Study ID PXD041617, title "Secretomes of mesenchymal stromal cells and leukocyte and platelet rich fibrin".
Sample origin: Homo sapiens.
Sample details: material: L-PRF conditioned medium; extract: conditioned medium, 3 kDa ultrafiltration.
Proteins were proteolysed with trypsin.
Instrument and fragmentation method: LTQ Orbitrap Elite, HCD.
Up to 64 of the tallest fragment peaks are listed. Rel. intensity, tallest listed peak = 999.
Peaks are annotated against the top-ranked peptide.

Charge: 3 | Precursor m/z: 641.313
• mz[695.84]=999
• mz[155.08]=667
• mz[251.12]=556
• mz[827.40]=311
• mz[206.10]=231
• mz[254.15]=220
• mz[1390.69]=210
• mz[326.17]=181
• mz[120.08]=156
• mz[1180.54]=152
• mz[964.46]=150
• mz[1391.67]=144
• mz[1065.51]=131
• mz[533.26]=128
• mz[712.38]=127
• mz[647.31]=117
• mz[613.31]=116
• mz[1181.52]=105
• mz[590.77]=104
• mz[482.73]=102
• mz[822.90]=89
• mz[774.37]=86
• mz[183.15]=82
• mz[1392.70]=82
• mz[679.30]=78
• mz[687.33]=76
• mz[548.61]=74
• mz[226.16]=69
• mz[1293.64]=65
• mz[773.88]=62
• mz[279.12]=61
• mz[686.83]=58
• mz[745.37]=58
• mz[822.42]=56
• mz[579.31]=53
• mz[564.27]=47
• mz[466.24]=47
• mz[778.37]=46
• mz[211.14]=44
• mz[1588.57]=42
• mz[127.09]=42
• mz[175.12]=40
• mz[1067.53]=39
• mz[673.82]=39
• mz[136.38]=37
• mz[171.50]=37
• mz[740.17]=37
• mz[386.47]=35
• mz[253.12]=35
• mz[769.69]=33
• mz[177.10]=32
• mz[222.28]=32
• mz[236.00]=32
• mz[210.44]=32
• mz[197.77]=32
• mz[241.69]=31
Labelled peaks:
120.08: F immonium
127.09: internal-PG-CO
155.08: internal-PG
175.12: y1
183.15: internal-PL-CO
211.14: internal-PL
251.12: a2
254.15: internal-PGV
279.12: b2
326.17: internal-PLD
466.24: y3
482.73: y7^2
533.26: y8^2
548.61: y14^3
564.27: internal-PLDTH
590.77: y9^2
613.31: y4
647.31: y10^2
679.30: internal-PLDTHD
686.83: y11-H2O^2
687.33: y11-NH3^2
695.84: y11^2
712.38: y5
745.37: y12^2
773.88: y13^2
822.42: y14^2
827.40: y6
964.46: y7
1065.51: y8
1180.54: y9
Best candidate: MFPGVPLDTHDVFQYR
Posterior probability: 0.99
Chemical formula: C89H128N22O24S; Explained intensity: 75%; Bond coverage: 13 of 15; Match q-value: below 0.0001; Organism: Homo sapiens; Measured neutral mass: 1920.917 Da